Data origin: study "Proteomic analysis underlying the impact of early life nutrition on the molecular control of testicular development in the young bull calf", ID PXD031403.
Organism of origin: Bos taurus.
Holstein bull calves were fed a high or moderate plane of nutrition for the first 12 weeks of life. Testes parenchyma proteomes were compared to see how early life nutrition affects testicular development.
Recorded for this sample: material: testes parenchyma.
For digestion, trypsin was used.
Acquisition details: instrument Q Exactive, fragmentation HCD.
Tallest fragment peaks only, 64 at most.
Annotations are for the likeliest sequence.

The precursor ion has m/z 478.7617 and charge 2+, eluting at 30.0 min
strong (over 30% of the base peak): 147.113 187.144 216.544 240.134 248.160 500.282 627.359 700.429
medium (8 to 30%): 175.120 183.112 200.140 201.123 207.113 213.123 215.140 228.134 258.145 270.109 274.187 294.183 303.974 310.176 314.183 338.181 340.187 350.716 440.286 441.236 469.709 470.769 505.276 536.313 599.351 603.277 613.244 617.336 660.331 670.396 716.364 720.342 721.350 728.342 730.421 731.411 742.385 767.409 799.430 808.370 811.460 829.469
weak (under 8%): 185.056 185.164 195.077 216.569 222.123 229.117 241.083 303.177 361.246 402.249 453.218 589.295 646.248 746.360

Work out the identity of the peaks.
{"y1": 175.120, "y2": 274.187, "y4": 402.249, "y6": 627.359, "y6(2+)": 314.183, "y7": 742.385, "b2": 215.140, "a2": 187.144, "GAV internal": 228.134}

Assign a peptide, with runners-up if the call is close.
#1 TLDPQGAVR	99%

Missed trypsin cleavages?
No.

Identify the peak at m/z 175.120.
The peak at m/z 175.120 is assigned to y1, which represents the last residue (R), charge 1+.

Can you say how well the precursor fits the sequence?
m/z (calc) = 478.7616; error = +0.2 ppm.

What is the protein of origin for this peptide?
Fc gamma binding protein (FCGBP, A0AAA9SGY6), residues 1080 to 1088.